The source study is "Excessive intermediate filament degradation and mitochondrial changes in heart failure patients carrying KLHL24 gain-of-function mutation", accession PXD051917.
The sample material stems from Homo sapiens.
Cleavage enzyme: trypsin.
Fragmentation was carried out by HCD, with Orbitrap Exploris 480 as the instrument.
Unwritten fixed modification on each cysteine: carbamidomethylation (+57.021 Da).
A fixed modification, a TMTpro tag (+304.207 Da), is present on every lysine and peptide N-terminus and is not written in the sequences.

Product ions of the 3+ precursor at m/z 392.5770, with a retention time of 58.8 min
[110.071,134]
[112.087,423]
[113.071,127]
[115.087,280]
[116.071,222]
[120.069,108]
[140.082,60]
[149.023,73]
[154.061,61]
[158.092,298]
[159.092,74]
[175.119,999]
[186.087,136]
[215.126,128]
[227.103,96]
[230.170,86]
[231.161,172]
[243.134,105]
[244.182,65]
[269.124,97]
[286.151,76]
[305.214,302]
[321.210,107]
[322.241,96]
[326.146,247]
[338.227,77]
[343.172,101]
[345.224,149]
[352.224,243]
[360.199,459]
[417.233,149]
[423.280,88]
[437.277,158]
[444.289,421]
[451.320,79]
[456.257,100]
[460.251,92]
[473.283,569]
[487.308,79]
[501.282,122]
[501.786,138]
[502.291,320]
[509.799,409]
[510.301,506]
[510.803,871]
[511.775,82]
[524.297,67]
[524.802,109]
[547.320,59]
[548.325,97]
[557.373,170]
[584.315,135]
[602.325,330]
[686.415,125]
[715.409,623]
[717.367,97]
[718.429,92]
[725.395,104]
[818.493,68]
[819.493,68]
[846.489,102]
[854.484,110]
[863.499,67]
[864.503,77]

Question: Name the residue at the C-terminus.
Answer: Arginine, R.

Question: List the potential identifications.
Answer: RLELGQR - very high, 99%

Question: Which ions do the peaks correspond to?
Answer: 112.09: immonium R-NH3, 158.09: y1-NH3, 175.12: y1, 231.16: b1++, 286.15: y2-NH3, 305.21: tag ion, 343.17: y3-NH3, 352.22: b3++, 360.20: y3, 437.28: b5++, 456.26: y4-NH3, 473.28: y4, 557.37: b2-NH3, 584.32: y5-H2O, 602.33: y5, 686.42: b3-NH3, 715.41: y6
Looks chimeric with: RAWDVAR (3+), giving 345.22: y3, 460.25: y4, 717.37: y6, 718.43: b3